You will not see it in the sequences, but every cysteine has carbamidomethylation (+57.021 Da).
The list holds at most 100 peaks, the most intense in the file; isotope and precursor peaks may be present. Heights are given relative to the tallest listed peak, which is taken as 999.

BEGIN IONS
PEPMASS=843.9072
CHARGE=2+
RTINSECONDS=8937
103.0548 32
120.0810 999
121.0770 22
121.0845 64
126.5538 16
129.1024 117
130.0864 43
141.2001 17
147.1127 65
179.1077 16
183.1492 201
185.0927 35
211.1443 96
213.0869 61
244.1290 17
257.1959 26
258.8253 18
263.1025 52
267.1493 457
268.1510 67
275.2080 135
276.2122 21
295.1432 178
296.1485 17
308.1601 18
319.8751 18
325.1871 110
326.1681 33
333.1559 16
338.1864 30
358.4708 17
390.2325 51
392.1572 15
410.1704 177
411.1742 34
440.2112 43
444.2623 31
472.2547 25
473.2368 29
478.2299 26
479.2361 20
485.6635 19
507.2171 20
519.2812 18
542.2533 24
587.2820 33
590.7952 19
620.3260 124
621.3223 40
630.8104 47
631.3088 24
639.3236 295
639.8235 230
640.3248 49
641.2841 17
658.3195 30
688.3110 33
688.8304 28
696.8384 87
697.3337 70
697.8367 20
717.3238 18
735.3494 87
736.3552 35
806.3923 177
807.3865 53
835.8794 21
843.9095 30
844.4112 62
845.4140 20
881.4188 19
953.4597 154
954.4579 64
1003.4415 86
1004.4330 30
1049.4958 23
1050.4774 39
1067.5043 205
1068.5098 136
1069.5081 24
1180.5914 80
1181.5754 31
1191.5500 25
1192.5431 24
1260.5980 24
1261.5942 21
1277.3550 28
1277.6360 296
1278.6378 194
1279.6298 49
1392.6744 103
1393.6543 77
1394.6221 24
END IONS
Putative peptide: FFDPLNFADTEDKK
Certainty: confident, 99%
Formula: C78H111N17O25
Theoretical neutral mass: 1685.7937 Da
Mass error: +3.6 ppm
Backbone bonds with an ion: 11 of 13
Species: Physcomitrium patens
Measured neutral mass: 1685.800 Da
Residues whose order the peaks leave open: L5-N6
Fragment annotation: 120.0810 F immonium, 121.0845 F immonium isotope, 129.1024 y1-H2O, 130.0864 y1-NH3, 147.1127 y1, 183.1492 internal PL-CO, 185.0927 internal DP-CO, 211.1443 internal PL, 213.0869 internal DP, 244.1290 internal DK, 257.1959 y2-H2O, 263.1025 internal FD, 267.1493 a2, 268.1510 a2 isotope, 275.2080 y2, 276.2122 y2 isotope, 295.1432 b2, 296.1485 b2 isotope, 325.1871 internal PLN, 333.1559 internal NFA, 390.2325 y3, 392.1572 b3-H2O, 410.1704 b3, 411.1742 b3 isotope, 440.2112 internal DPLN, 472.2547 internal PLNF, 473.2368 internal FDPL, 507.2171 b4, 519.2812 y4, 590.7952 y10++, 620.3260 y5, 630.8104 y11-NH3++, 631.3088 y11-NH3++ isotope, 639.3236 y11++, 639.8235 y11++ isotope, 640.3248 y11++ 2nd isotope, 658.3195 internal PLNFAD, 688.3110 y12-NH3++, 696.8384 y12++, 697.3337 y12++ isotope, 697.8367 y12++ 2nd isotope, 717.3238 b6-NH3, 735.3494 y6, 736.3552 y6 isotope, 806.3923 y7, 843.9095 p++, 881.4188 b7, 953.4597 y8, 954.4579 y8 isotope, 1049.4958 y9-H2O, 1050.4774 b9-NH3, 1067.5043 b9, 1068.5098 b9 isotope, 1069.5081 b9 2nd isotope, 1180.5914 y10, 1260.5980 y11-NH3, 1261.5942 y11-NH3 isotope, 1277.6360 y11, 1278.6378 y11 isotope, 1392.6744 y12

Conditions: Sample: Physcomitrium patens. The sample: material: protonema; treatment: low light; mixed genotypes: wild type background (plastid roGFP2 sensor line) and gr1 knockout. The sample was digested using trypsin. Fragmentation by HCD; spectra measured on Q Exactive.